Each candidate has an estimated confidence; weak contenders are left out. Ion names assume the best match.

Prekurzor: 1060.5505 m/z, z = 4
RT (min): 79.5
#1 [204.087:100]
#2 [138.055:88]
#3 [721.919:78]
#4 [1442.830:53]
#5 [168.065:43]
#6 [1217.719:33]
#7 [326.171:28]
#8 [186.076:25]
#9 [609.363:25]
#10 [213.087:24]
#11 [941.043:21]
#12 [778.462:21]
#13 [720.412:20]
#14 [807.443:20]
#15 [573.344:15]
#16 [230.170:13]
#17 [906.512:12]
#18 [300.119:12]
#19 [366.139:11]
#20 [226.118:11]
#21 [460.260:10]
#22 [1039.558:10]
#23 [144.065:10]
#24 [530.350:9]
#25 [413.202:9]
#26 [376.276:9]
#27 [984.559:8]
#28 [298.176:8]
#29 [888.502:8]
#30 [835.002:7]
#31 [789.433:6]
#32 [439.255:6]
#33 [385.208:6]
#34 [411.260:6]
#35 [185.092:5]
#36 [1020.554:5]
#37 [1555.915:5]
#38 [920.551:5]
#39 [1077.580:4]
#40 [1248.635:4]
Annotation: none made
Assignment: no confident match

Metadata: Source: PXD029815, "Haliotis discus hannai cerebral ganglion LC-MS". The analysed material came from Haliotis discus hannai. Peptides were produced with trypsin as the protease. Recorded with HCD fragmentation (instrument: LTQ FT).